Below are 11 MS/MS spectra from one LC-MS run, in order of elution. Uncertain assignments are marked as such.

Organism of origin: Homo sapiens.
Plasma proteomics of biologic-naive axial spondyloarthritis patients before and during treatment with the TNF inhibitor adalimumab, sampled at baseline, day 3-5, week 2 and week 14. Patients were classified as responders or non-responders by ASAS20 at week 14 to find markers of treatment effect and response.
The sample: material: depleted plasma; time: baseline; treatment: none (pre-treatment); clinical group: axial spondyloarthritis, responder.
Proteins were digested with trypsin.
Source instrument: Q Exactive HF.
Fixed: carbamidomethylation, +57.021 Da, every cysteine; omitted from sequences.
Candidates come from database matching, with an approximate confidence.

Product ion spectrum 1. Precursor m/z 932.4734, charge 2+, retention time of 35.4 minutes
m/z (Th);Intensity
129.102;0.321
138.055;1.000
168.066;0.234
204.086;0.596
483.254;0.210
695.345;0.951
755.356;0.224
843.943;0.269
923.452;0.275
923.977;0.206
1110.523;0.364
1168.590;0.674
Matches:
- KLVYREYTDASFTNR isolated at M+1 (possible)
Annotated peaks: 695.35 [y6], 1168.59 [b9], 923.45 [precursor-NH3++]

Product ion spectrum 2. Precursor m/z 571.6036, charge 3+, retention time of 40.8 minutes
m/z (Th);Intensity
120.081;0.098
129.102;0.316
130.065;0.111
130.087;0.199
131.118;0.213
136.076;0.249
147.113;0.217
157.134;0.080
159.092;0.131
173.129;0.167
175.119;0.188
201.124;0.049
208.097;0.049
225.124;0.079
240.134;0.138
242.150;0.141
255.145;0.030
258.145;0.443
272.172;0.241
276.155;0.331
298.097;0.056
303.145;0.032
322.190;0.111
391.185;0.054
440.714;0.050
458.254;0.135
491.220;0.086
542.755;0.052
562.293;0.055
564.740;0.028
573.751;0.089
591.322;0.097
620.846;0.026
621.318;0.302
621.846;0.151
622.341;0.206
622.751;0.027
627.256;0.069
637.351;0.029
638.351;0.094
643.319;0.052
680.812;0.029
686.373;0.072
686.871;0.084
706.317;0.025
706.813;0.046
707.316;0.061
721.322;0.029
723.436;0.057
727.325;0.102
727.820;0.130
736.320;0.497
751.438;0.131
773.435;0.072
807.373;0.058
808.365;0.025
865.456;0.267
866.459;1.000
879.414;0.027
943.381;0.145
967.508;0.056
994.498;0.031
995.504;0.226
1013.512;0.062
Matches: no confident match

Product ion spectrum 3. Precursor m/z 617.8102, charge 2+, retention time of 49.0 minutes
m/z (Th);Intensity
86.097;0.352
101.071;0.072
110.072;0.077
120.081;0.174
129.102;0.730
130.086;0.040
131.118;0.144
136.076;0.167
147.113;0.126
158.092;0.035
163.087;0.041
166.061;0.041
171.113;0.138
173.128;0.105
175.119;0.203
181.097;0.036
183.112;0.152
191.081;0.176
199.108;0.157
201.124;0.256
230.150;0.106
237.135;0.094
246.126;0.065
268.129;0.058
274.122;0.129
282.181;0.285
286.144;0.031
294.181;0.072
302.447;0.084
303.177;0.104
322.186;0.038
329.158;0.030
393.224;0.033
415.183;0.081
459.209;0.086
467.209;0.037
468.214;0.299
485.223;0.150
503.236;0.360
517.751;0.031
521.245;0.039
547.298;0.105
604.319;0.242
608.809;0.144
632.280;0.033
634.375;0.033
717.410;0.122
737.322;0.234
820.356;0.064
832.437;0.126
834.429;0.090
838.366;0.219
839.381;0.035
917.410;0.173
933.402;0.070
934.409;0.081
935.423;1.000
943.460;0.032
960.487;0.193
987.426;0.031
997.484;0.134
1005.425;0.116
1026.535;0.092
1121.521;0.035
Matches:
- LSVPTSEW(diox)QR (probable)
PTMs: dioxidation on W8 | Calculated monoisotopic mass: 1233.5990 Da | Mass error: +5.6 ppm | Backbone bonds with an ion: 8 of 9 | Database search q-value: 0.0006 | Order taken from the database: S6-E7
Annotated peaks: 935.42 [y7], 503.24 [y3-H2O], 86.10 [immonium L/I], 468.21 [y7++], 282.18 [b3-H2O], 201.12 [b2], 737.32 [y5], 838.37 [y6], 175.12 [y1], 917.41 [y7-H2O], 199.11 [int. PT], 183.11 [b2-H2O], 171.11 [int. PT-CO], 173.13 [a2], 303.18 [y2], 459.21 [y7-H2O++], 415.18 [int. PTSE], 101.07 [immonium Q], 820.36 [y6-H2O], 521.25 [y3], 181.10 [int. PT-H2O], 158.09 [y1-NH3], 1121.52 [y9], 632.28 [y4-H2O], 517.75 [y8++]

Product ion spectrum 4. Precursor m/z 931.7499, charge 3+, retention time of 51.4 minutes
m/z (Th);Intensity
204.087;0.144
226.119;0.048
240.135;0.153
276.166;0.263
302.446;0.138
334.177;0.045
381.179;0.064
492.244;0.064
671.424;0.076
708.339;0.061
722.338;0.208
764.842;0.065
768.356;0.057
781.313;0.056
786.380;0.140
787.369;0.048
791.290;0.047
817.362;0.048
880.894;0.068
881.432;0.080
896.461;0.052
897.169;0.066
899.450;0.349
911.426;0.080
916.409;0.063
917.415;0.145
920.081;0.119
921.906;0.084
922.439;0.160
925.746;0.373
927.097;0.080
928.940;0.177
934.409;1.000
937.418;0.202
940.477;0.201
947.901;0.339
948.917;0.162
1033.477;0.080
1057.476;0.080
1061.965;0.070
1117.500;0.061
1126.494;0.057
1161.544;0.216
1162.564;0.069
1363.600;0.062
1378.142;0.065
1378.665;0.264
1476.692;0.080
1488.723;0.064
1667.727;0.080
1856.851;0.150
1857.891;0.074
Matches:
- EGVQKEDIPPADLSDQVPDTESETR with a calcium ion in place of two protons (+37.947 Da) (unlocalised) (possible)
Annotated peaks: 934.41 [y8], 925.75 [precursor-H2O+++], 276.17 [y2], 1161.54 [y10], 722.34 [y6], 937.42 [b8], 928.94 [y17++], 1856.85 [y17], 921.91 [b17-NH3++], 1033.48 [y9], 1476.69 [y13], 1061.97 [y19++], 880.89 [b16++], 381.18 [int. PPAD], 492.24 [y4], 916.41 [y8-H2O], 1363.60 [y12], 1117.50 [y20-H2O++], 1126.49 [y20++], 787.37 [y14-H2O++]

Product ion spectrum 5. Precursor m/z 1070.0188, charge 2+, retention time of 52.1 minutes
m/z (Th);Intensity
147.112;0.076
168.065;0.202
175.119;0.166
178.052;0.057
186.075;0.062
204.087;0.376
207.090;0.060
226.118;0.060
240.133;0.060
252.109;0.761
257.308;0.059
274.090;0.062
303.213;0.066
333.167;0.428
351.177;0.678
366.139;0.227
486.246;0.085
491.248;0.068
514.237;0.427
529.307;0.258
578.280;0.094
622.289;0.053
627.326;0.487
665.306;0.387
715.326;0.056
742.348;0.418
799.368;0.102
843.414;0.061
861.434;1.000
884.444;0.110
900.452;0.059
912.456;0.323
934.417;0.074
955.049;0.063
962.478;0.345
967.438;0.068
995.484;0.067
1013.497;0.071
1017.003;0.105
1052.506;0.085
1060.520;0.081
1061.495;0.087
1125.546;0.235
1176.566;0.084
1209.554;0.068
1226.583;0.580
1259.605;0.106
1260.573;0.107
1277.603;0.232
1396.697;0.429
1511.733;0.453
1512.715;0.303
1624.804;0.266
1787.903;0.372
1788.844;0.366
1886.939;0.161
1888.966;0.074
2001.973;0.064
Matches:
- HNVYIN(deam)GITYTPVSSTNEK isolated at M+1 (probable)
PTMs: deamidation on N6 | Calculated monoisotopic mass: 2137.0328 Da | Backbone bonds with an ion: 14 of 18 | Order taken from the database: H1-N2, P12-V13, T16-E18
Annotated peaks: 861.43 [y8], 252.11 [b2], 351.18 [b3], 1226.58 [y11], 627.33 [b5], 1511.73 [y14], 1396.70 [y13], 333.17 [b3-H2O], 514.24 [b4], 742.35 [b6], 665.31 [y6], 1787.90 [y16], 962.48 [y9], 912.46 [b8], 1624.80 [y15], 1125.55 [y10], 1277.60 [b11], 1886.94 [y17], 1260.57 [b11-NH3], 1259.61 [b11-H2O], 799.37 [b7], 578.28 [y5], 486.25 [a4], 1176.57 [b10], 1060.52 [precursor-H2O++], 147.11 [y1], 1013.50 [b9], 1209.55 [y11-NH3], 491.25 [y4], 995.48 [b9-H2O], 843.41 [y8-H2O]

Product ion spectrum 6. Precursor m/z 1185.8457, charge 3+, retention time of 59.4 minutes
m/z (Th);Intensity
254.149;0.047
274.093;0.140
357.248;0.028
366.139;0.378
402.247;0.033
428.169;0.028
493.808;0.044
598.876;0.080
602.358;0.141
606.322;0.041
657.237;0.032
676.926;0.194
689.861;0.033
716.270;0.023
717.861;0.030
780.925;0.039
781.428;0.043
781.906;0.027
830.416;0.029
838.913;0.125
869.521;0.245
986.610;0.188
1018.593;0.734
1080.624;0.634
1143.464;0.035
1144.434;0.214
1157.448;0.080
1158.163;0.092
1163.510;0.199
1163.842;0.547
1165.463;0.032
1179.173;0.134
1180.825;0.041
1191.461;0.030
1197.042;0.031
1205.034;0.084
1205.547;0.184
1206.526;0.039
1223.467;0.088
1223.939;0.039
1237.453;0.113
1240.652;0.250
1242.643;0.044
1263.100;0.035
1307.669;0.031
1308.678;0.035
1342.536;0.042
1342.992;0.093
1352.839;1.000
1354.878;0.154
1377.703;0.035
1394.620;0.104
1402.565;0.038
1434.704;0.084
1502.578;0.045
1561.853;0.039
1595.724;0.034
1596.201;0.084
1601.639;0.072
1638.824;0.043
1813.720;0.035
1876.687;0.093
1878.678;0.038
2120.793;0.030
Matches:
- QCRPN(deam)GMWDGETAVCDN(deam)GAGHCPNPGISLGAVR (possible)
- QCRPN(deam)GMWDGETAVCDNGAGHCPNPGISLGAVR isolated at M+1 (unlikely)
- Q(deam)CRPN(deam)GMWDGETAVCDNGAGHCPNPGISLGAVR (unlikely)
Annotated peaks for the leading candidate: 1080.62 [y11], 1240.65 [y12], 869.52 [y9], 1205.55 [y24++], 602.36 [y6], 1434.70 [y14], 1377.70 [y13], 402.25 [y4], 1197.04 [y24-NH3++], 717.86 [y14++], 830.42 [y17-H2O++], 428.17 [b3-NH3], 781.91 [y16++]

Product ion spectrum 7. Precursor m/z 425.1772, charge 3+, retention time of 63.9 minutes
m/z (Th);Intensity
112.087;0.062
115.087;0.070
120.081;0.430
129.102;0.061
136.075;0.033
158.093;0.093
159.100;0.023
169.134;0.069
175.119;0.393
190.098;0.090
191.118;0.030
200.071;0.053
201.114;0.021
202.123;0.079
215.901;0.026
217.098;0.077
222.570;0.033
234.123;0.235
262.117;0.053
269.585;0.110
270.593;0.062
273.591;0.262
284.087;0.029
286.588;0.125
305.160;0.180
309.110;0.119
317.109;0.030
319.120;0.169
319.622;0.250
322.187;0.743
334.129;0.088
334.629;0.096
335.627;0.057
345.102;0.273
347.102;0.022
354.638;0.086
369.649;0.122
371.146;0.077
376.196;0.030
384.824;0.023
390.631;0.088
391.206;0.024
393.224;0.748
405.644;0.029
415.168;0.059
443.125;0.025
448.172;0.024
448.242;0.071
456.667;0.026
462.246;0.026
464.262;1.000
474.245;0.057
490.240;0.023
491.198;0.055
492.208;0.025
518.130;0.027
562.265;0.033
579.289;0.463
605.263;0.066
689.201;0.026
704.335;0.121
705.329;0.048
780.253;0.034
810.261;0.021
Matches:
- NFPSPVDAAFR plus an iron(III) ion in place of three protons (+52.911 Da), site not determined (probable)
Annotated peaks: 464.26 [y4], 393.22 [y3], 322.19 [y2], 120.08 [immonium F], 175.12 [y1], 234.12 [a2], 305.16 [y2-NH3], 158.09 [y1-NH3], 112.09 [immonium R-NH3], 262.12 [b2], 376.20 [y3-NH3], 810.26 [b7]

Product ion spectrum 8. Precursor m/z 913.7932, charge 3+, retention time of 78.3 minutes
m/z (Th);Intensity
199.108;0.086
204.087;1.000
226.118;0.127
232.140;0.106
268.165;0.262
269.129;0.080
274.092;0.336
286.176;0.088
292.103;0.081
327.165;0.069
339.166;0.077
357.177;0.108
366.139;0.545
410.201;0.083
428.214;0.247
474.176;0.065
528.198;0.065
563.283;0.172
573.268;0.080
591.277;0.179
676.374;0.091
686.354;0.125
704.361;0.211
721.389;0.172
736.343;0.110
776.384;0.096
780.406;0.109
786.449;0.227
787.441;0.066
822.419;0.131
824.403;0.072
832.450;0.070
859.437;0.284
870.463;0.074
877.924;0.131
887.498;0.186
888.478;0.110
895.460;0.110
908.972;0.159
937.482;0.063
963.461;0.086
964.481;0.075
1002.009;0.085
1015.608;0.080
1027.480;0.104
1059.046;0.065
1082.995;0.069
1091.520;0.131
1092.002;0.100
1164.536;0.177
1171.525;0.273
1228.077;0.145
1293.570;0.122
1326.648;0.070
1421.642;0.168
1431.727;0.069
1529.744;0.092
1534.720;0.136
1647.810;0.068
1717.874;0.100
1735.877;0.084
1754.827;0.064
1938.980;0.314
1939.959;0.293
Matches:
- SWDLNKICYKSGVPLIEN(deam)GM(ox)IER (unlikely)
- NSDRLIEETISIAMATKENMTSQR isolated at M+1 (unlikely)
More than one sequence is compatible with the scan.
Annotated peaks for the leading candidate: 1534.72 [b13-NH3], 1091.52 [y9], 736.34 [y6], 780.41 [y14++], 776.38 [b13++], 1326.65 [y22++], 1431.73 [y13]

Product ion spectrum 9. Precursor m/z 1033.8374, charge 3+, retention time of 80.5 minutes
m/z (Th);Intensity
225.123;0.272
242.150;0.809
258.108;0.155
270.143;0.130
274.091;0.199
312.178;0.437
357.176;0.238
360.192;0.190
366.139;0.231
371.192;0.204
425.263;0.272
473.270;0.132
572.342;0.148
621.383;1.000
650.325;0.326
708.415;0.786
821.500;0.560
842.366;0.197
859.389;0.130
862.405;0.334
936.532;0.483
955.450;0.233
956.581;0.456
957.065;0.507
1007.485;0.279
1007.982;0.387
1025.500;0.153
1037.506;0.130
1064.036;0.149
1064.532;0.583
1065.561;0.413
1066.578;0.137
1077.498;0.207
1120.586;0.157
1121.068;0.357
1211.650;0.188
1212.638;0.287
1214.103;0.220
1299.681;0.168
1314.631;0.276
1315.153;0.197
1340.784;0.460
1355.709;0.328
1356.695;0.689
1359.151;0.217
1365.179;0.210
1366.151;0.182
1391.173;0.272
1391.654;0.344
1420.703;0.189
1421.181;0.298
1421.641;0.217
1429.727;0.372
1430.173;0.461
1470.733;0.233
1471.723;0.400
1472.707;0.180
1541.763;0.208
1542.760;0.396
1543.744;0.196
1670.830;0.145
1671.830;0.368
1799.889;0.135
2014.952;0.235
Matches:
- LQETSNWLLSQQ(deam)QADGSFQ(deam)DLSPVIHR (possible)
- LQETSNWLLSQ(deam)QQADGSFQ(deam)DLSPVIHR (possible)
- LQETSNWLLSQQQ(deam)ADGSFQ(deam)DLSPVIHR (unlikely)
Localization is not certain.
Annotated peaks for the leading candidate: 621.38 [y5], 242.15 [b2], 708.42 [y6], 1356.70 [y12], 1064.53 [y19++], 821.50 [y7], 936.53 [y8], 312.18 [y2], 1065.56 [y9], 1471.72 [y13], 1542.76 [y14], 1007.98 [y18++], 1121.07 [y20++], 1421.18 [y25-NH3++], 1212.64 [y10], 1314.63 [y23++], 225.12 [b2-NH3], 425.26 [y3], 2014.95 [y18], 955.45 [b8-NH3], 1214.10 [y21++], 1365.18 [y24++], 371.19 [b3], 842.37 [b7-NH3], 1420.70 [y25-H2O++], 1299.68 [y11], 258.11 [int. QE], 1670.83 [y15], 1799.89 [y16], 859.39 [b7]

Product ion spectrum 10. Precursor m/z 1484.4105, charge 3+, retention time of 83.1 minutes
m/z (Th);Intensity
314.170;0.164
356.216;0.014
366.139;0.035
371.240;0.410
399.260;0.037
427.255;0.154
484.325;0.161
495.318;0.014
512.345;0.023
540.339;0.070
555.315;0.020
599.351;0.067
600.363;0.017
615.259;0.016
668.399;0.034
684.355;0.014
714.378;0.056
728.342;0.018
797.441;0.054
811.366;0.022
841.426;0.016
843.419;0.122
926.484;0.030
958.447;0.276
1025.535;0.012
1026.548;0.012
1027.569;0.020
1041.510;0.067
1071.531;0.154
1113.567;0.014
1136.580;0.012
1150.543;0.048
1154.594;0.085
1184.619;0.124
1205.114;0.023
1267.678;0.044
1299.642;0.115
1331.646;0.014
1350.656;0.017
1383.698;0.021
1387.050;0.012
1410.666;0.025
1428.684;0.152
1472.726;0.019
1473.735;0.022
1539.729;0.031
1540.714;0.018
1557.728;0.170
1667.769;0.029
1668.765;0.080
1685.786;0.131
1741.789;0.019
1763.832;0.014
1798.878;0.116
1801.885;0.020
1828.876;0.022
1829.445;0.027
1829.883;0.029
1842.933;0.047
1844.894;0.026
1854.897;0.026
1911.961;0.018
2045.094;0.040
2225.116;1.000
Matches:
- LQ(deam)ISRDLEDETLWVEERLPLAQSADYGTNLQTVQLFMK (possible)
Annotated peaks: 2225.12 [y20], 1071.53 [b9], 1798.88 [y16-NH3], 599.35 [b5], 714.38 [b6], 1829.88 [b15 isotope], 1828.88 [b15], 841.43 [b14-H2O++], 356.22 [b3]

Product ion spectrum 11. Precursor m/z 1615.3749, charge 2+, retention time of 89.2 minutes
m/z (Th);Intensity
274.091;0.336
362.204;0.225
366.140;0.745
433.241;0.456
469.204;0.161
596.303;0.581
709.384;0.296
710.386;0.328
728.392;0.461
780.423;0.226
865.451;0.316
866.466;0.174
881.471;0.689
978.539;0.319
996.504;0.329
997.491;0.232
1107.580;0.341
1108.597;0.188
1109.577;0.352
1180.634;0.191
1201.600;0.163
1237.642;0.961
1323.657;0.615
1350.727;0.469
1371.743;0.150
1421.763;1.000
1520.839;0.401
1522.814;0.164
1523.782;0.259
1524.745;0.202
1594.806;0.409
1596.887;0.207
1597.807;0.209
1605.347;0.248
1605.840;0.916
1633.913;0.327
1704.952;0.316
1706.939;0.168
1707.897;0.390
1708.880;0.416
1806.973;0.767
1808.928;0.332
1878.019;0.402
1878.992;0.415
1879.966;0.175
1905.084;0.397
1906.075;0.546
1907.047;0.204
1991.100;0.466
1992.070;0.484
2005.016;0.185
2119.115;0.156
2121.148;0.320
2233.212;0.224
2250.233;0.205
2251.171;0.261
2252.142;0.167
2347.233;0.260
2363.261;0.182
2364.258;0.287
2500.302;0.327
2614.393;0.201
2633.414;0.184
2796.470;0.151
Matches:
- NGESVKLHLETDSLALVALGALDTALYAAGSK isolated at M+2 (confident)
PTMs: none | Calculated monoisotopic mass: 3226.7085 Da | Backbone bonds with an ion: 20 of 31 | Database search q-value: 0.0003 | Order taken from the database: N1-L7, T11-D12, S13-L14, A29-K32
Annotated peaks: 1421.76 [y15], 1237.64 [y13], 1605.84 [precursor-NH3++], 1806.97 [b17], 881.47 [y9], 1323.66 [b12], 596.30 [y6], 1906.08 [y20 isotope], 1350.73 [y14], 1991.10 [b19], 728.39 [b7], 433.24 [y5], 1594.81 [b15], 1878.02 [b18], 1520.84 [y16], 1905.08 [y20], 1707.90 [b16], 1109.58 [y11], 1107.58 [b10], 996.50 [y10], 710.39 [b7-H2O], 1633.91 [y17], 2500.30 [y25], 2121.15 [y22], 978.54 [b9], 865.45 [b8], 1704.95 [y18], 709.38 [y7], 2364.26 [y24 isotope], 2347.23 [b23], 1523.78 [b14], 1605.35 [precursor-H2O++], 780.42 [y8], 362.20 [y4], 2614.39 [b26-H2O], 1180.63 [y12], 2363.26 [y24], 469.20 [b5-H2O], 2119.12 [b21]